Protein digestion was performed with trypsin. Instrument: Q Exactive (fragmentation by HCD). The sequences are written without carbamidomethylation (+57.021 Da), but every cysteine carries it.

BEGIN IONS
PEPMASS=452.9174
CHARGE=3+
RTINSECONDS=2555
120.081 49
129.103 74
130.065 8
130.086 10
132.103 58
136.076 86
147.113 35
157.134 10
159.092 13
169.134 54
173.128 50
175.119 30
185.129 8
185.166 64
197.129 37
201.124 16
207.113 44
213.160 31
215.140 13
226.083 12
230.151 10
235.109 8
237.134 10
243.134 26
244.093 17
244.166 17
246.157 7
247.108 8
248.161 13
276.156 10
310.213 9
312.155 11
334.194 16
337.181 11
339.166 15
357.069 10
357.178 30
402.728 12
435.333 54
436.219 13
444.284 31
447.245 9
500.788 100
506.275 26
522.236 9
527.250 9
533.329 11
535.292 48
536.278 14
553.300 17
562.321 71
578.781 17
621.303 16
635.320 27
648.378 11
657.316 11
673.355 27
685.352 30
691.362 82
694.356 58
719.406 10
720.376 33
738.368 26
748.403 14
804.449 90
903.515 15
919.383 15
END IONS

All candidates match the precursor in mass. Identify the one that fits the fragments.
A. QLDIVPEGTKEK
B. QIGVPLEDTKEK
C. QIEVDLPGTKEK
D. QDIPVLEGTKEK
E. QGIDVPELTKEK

Option D.

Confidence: 99%
Assigned peaks: 129.103 y1-H2O | 130.086 y1-NH3 | 147.113 y1 | 226.083 b2-H2O | 244.093 b2 | 276.156 y2 | 310.213 int. IPV | 334.194 y9+++ | 337.181 y6-H2O++ | 339.166 b3-H2O | 357.178 b3 | 402.728 y7++ | 436.219 b4-H2O | 447.245 prec-NH3+++ | 500.788 y9++ | 535.292 b5-H2O | 536.278 b5-NH3 | 553.300 b5 | 562.321 y5 | 648.378 b6-H2O | 673.355 y6-H2O | 691.362 y6 | 804.449 y7 | 903.515 y8